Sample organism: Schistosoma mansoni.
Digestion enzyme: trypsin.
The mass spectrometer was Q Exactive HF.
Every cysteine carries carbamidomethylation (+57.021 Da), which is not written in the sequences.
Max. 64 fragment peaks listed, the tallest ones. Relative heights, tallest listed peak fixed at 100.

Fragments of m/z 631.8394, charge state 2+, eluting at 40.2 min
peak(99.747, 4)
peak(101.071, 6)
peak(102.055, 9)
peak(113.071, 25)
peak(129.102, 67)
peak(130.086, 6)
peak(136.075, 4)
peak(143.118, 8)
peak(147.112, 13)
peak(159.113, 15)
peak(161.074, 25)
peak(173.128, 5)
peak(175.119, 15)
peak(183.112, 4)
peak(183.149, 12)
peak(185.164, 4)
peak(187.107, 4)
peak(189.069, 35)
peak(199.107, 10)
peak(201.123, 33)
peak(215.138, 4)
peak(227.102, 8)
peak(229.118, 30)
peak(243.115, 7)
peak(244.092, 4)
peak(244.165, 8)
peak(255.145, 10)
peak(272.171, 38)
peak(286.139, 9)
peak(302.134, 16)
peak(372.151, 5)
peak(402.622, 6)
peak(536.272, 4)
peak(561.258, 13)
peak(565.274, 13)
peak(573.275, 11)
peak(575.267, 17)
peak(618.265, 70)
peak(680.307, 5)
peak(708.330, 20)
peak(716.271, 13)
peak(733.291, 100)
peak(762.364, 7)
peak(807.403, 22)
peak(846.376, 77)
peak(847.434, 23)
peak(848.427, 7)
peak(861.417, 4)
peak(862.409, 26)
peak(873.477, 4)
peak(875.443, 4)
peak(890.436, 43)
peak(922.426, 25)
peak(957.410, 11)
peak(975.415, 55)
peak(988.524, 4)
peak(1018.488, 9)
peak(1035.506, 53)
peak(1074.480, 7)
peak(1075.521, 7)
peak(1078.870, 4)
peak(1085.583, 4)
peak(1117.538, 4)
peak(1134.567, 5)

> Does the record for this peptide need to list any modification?
Modifications to report: none.

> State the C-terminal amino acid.
The residue is lysine (K).

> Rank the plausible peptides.
KVLDVFGNNEK, probability 99%

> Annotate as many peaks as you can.
- 147.112: y_1+
- 561.258: y_5+
- 708.330: y_6+
- 807.403: y_7+
- 922.426: y_8+
- 1035.506: y_9+
- 1134.567: y_10+
- 873.477: b_8+
- 129.102: y_1-H2O+
- 130.086: y_1-NH3+
- 1018.488: y_9-NH3+
- 1117.538: y_10-NH3+
- 102.055: imm(E)

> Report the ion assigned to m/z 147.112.
The signal at m/z 147.112 corresponds to y_1+, namely the last residue (K), charge 1+.

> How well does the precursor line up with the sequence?
The error is -1.9 ppm, given a calculated m/z of 631.8406.